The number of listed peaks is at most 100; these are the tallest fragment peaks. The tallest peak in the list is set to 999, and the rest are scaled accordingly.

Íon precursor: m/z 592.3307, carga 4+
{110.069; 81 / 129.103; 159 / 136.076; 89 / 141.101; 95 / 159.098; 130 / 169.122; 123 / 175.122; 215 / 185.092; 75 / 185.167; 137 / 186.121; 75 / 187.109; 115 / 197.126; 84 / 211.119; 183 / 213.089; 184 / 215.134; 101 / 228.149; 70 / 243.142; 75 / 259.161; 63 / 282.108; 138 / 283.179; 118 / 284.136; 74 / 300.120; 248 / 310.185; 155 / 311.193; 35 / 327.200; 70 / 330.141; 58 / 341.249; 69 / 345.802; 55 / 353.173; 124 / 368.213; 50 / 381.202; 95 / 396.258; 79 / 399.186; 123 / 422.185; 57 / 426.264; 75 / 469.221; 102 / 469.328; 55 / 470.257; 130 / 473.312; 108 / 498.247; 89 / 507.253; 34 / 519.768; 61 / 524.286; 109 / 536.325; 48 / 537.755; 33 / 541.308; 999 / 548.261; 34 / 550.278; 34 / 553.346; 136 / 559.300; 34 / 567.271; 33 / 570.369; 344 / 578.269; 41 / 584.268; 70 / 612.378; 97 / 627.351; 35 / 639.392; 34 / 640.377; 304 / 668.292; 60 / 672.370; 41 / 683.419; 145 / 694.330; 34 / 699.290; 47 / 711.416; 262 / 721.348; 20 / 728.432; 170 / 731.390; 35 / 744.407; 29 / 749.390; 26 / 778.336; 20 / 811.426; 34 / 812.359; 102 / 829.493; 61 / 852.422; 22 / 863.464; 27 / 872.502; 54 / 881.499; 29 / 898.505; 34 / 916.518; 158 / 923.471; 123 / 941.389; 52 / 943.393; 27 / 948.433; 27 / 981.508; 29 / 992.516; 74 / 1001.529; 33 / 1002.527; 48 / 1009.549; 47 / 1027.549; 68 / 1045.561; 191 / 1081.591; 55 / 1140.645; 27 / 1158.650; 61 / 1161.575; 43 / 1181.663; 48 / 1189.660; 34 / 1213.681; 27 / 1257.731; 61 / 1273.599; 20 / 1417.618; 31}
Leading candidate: ARVVDVAPDSVVIESTGTPGKLR (secure)
Mods: none
Elemental formula: C102H176N30O34
Monoisotopic mass: 2365.2965 Da
Error: -1.2 ppm
Cleavages seen: 13 of 22
Organism: Corynebacterium glutamicum
Order taken from the database: A1-R2, V3-D5, P8-V11, G17-T18, G20-L22
Peaks accounted for: {"175.122": "y1", "187.109": "internal SV", "211.119": "b2-NH3", "228.149": "b2", "282.108": "internal PDS-H2O", "300.120": "internal PDS", "310.185": "b3-NH3", "396.258": "internal PGKL", "399.186": "internal PDSV", "473.312": "y4", "524.286": "b5-NH3", "541.308": "b5", "553.346": "y5-NH3", "570.369": "y5", "612.378": "a6", "640.377": "b6", "683.419": "a7", "711.416": "b7", "728.432": "y7", "731.390": "b22 3+", "811.426": "b16-NH3 2+", "829.493": "y8", "898.505": "y9-H2O", "916.518": "y9", "992.516": "b10-H2O", "1027.549": "y10-H2O", "1045.561": "y10", "1140.645": "y11-H2O", "1158.650": "y11", "1257.731": "y12"}

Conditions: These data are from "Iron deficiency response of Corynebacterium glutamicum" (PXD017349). Taxonomy: Corynebacterium glutamicum ATCC 13032. The study examines how the soil bacterium Corynebacterium glutamicum adjusts its proteome to iron limitation during growth in glucose minimal medium. Wild-type cells were grown with regular (36 µM) or low (1 µM) iron in biological triplicates, with technical replicates, and harvested in late exponential phase. They were analysed by shotgun nanoLC-MS/MS and SWATH-MS quantification. Experimental condition: strain: ATCC 13032; genotype: wild type; material: cells; medium: glucose minimal medium; time: late exponential phase; treatment: regular iron; dose: 36 µM iron. Cleaved with trypsin. Mass spectrometer used: TripleTOF 6600.